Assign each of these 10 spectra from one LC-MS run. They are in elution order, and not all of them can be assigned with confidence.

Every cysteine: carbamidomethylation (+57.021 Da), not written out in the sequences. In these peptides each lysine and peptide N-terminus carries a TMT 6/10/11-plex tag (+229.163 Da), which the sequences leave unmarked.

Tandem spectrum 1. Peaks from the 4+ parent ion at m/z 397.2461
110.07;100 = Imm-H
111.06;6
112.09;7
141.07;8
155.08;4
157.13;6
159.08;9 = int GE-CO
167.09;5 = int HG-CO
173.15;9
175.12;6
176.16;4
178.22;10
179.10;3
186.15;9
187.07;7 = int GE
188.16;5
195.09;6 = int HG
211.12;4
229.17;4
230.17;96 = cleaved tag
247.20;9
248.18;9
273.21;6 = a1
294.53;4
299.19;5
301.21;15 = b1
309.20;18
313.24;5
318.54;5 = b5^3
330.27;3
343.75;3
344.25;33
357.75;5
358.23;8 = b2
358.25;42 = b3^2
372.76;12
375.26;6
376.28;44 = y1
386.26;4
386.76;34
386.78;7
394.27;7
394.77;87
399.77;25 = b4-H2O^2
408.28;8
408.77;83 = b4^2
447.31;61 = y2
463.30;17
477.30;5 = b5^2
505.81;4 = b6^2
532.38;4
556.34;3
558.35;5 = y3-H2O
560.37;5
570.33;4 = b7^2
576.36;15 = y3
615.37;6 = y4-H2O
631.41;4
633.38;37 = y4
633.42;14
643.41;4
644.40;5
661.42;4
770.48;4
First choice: AGKTHGEAK
P(correct): 0.99
Precursor mass error: -0.2 ppm
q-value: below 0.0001
Protein match: Nucleolin (Ncl, P09405)
Residues: 7-15
Organism: Mus musculus

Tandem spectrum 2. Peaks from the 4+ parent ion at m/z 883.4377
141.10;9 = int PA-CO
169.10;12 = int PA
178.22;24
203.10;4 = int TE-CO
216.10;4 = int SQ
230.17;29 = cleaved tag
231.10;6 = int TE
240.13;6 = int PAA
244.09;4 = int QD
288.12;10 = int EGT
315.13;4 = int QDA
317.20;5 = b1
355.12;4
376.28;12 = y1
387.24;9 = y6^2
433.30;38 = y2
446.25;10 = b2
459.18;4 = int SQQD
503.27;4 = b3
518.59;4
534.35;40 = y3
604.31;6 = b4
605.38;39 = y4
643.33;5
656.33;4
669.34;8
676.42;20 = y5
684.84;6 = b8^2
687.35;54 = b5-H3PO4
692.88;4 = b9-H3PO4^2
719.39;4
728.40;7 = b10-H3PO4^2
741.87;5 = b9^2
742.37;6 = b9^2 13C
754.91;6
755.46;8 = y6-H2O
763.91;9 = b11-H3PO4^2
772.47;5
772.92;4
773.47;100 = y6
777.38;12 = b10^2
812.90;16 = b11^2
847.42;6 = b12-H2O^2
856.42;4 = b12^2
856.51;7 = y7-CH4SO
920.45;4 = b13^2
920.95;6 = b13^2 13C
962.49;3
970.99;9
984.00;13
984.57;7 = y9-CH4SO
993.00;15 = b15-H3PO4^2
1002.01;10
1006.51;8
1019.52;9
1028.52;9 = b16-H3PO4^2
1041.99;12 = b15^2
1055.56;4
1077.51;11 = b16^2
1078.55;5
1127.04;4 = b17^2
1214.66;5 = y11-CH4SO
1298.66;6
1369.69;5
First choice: SEGTT(+79.97)PEKNAASQQDAVTEGAM(+15.99)PAATGK
P(correct): 0.98
Precursor mass error: +0.0 ppm
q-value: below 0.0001
Protein match: Myb-binding protein 1A (Mybbp1a, Q7TPV4)
Residues: 1187-1214
Organism: Mus musculus

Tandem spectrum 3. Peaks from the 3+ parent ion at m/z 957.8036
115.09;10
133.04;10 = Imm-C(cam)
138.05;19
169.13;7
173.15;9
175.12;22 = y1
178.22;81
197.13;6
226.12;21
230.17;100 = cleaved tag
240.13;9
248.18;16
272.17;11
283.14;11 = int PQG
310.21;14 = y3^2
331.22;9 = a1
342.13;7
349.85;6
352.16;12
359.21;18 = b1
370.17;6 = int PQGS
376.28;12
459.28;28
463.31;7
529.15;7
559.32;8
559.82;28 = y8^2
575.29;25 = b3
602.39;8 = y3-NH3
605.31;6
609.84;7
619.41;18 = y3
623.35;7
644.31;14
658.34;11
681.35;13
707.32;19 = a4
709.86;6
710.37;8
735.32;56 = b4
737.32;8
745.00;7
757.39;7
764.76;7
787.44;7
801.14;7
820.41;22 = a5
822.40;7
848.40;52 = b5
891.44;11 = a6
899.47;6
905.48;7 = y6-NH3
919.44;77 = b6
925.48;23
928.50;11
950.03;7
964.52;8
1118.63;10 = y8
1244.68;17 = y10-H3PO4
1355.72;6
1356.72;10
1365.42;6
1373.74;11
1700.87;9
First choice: ESECLAPQGSLQGS(+79.97)PVSTDSKR
P(correct): 0.85
Precursor mass error: +0.1 ppm
Protein match: Cell division cycle-associated protein 2 (Cdca2, Q14B71)
Residues: 745-766
Organism: Mus musculus

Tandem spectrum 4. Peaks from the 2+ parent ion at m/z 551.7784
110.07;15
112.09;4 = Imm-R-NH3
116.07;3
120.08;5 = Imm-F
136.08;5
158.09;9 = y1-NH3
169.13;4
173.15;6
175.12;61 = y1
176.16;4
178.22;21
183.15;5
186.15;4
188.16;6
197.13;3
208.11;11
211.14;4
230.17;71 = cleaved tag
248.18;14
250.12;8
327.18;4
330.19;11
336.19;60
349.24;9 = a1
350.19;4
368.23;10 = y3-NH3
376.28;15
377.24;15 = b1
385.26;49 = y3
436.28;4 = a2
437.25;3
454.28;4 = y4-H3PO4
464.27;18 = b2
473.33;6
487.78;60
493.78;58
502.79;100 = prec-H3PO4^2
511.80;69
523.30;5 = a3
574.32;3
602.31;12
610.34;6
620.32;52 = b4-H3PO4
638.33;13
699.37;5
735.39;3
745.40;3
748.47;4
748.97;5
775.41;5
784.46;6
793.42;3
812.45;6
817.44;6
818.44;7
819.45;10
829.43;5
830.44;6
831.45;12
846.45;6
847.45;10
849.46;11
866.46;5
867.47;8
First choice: FSSS(+79.97)PLR
P(correct): 0.90
Precursor mass error: -0.0 ppm
Protein match: Retinoblastoma-associated protein (Rb1, P13405)
Residues: 785-791
Organism: Mus musculus

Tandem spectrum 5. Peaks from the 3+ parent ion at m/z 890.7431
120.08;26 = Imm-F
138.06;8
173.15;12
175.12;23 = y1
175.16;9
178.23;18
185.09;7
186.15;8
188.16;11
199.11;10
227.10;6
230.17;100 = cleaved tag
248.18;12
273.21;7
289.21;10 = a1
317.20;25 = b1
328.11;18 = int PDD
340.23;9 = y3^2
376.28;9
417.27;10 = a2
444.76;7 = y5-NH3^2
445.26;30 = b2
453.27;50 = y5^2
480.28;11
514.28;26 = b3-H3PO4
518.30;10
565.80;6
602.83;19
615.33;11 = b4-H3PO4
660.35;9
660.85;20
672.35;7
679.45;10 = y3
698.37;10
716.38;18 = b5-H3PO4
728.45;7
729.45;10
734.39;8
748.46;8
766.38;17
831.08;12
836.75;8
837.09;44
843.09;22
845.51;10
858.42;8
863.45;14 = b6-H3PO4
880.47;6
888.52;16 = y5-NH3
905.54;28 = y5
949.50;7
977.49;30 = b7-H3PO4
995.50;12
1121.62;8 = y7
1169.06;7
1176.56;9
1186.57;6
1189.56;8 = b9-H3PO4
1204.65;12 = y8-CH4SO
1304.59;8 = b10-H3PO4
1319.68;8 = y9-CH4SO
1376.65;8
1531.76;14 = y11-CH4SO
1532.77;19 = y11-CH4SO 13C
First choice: SQS(+79.97)TTFNPDDM(+15.99)SEPEFKR
P(correct): 0.60
Next best: SQSTT(+79.97)FNPDDM(+15.99)SEPEFKR, 0.15; SQST(+79.97)TFNPDDM(+15.99)SEPEFKR, 0.15; SQSTTFNPDDM(+15.99)S(+79.97)EPEFKR, 0.05
Same sequence; the site is what is uncertain.
Protein match: Liprin-beta-1 (Ppfibp1, Q8C8U0)
Residues: 558-575
Organism: Mus musculus

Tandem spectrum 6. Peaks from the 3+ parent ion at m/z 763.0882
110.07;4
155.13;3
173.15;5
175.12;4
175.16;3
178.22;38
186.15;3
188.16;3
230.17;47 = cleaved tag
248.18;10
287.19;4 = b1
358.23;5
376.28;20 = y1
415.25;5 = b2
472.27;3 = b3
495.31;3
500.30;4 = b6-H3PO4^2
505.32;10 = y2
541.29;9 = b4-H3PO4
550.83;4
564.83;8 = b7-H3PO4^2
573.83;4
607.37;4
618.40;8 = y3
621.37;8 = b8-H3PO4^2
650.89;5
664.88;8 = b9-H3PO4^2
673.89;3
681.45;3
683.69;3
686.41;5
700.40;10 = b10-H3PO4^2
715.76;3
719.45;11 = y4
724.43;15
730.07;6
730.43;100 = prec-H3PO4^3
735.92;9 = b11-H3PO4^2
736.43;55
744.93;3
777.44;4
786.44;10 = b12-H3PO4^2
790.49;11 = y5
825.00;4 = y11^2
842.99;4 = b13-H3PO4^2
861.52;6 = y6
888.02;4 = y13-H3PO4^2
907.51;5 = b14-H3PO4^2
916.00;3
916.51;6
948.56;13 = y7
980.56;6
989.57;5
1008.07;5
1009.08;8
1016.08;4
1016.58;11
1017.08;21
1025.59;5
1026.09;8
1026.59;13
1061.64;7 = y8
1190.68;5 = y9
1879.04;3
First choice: GQGS(+79.97)TKELSAATLEK
P(correct): 0.98
Precursor mass error: -0.6 ppm
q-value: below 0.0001
Protein match: Surfeit locus protein 6 (Surf6, P70279)
Residues: 128-142
Organism: Mus musculus

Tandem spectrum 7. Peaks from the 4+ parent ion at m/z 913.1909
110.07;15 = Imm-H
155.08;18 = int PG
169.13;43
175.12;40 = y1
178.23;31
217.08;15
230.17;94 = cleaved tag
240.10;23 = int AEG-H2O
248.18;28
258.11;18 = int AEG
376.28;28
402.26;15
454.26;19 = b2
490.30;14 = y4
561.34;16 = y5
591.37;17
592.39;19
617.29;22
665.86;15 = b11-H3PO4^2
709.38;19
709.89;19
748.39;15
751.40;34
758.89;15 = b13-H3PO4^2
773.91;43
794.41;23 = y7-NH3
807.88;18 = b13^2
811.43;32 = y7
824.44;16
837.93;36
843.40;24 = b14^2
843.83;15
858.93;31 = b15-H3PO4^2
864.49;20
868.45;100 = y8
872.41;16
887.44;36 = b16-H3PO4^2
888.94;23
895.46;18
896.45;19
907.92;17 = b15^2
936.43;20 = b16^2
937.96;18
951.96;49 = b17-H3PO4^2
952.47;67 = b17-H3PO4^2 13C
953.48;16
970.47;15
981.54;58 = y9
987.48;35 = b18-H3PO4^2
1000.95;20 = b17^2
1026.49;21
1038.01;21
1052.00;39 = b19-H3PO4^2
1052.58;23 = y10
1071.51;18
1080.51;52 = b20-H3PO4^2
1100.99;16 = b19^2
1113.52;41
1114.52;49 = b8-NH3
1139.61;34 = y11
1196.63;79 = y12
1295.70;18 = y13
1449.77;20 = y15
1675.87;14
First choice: SHS(+79.97)LSRPGPAEGEAEGEAEGPVGSALGSYATLTR
P(correct): 0.65
Next best: S(+79.97)HSLSRPGPAEGEAEGEAEGPVGSALGSYATLTR, 0.20; SHSLS(+79.97)RPGPAEGEAEGEAEGPVGSALGSYATLTR, 0.15
Same sequence; the site is what is uncertain.
Protein match: Caskin-2 (Caskin2, Q8VHK1)
Residues: 797-830
Organism: Mus musculus

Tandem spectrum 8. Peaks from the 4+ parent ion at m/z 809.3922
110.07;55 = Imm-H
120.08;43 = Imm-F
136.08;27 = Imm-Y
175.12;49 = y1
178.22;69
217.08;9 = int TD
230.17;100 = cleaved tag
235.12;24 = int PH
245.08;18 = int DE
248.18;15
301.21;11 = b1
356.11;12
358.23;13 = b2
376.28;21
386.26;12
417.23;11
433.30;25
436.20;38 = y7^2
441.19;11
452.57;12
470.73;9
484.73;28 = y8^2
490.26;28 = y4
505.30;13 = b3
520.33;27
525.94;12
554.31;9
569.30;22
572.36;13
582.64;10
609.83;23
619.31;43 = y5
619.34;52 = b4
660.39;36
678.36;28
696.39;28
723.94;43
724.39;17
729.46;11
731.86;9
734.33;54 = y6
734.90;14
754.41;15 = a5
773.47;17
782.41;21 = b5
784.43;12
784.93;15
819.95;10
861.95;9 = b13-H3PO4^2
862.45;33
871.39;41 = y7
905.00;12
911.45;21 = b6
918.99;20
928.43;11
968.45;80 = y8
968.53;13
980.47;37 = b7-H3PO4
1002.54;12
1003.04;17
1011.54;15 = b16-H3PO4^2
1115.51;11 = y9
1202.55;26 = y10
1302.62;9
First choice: AGFNYES(+79.97)PSKGGSLVSFPHDEVTDR
P(correct): 0.90
Next best: AGFNYESPSKGGS(+79.97)LVSFPHDEVTDR, 0.05
Same sequence; the site is what is uncertain.
Precursor mass error: -1.2 ppm
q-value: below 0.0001
Protein match: Zinc finger transcription factor Trps1 (Trps1, Q925H1)
Residues: 84-108
Organism: Mus musculus

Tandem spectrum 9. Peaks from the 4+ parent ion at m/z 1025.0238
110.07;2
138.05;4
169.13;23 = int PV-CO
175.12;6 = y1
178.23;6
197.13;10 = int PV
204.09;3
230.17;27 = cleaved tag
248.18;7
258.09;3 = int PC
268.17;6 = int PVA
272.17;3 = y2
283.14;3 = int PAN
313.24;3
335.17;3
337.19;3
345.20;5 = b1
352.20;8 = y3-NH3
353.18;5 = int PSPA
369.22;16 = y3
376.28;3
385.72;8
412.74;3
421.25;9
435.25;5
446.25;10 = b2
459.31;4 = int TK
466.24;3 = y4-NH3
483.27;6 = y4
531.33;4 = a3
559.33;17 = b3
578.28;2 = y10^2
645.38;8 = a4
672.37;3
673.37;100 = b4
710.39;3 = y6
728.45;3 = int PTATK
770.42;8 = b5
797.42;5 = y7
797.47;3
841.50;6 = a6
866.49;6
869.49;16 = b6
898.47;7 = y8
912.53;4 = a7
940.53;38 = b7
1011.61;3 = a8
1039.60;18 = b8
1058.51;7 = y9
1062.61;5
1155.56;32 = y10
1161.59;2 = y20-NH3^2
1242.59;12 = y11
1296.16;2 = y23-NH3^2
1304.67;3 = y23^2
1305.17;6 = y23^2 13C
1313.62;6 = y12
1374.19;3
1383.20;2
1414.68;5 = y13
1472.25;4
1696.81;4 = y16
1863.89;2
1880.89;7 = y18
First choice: DTLNPVAVPVSS(+79.97)PTATKPSPANTASPCTSNINPPR
P(correct): 0.75
Next best: DTLNPVAVPVS(+79.97)SPTATKPSPANTASPCTSNINPPR, 0.15
Same sequence; the site is what is uncertain.
Protein match: La-related protein 4 (Larp4, Q8BWW4)
Residues: 568-602
Organism: Mus musculus

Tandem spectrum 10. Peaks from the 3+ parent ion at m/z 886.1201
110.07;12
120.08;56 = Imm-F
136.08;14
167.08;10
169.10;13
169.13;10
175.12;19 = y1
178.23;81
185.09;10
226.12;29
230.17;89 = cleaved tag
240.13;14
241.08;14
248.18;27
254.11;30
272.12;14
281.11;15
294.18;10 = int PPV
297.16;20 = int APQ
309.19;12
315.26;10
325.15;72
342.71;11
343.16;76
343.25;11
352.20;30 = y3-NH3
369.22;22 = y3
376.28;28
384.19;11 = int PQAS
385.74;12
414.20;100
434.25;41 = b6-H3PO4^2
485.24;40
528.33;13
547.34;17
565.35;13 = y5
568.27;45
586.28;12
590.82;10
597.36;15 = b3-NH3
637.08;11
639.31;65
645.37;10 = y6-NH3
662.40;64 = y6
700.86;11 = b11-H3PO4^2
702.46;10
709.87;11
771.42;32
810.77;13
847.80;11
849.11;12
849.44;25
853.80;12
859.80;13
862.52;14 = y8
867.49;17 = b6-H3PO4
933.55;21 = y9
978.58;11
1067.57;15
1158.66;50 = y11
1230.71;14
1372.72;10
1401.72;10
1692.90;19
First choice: VERPSS(+79.97)PFSMAPQASLPPVPPR
P(correct): 0.80
Next best: VERPS(+79.97)SPFSMAPQASLPPVPPR, 0.10
Same sequence; the site is what is uncertain.
Protein match: E3 ubiquitin-protein ligase CBL (Cbl, P22682)
Residues: 476-497
Organism: Mus musculus

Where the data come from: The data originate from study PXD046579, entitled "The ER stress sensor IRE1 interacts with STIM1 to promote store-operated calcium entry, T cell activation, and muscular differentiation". In terms of species, the sample is from Mus musculus. Lysis, trypsin digestion, TMT labelling, pooling, Fe-NTA phosphopeptide enrichment; nanoLC C18 180 min gradient on Orbitrap Fusion Lumos, DDA with HCD MS2 in Orbitrap. Peptides were produced with trypsin as the protease. Peptides were fragmented with HCD and the spectra were recorded on Orbitrap Fusion Lumos.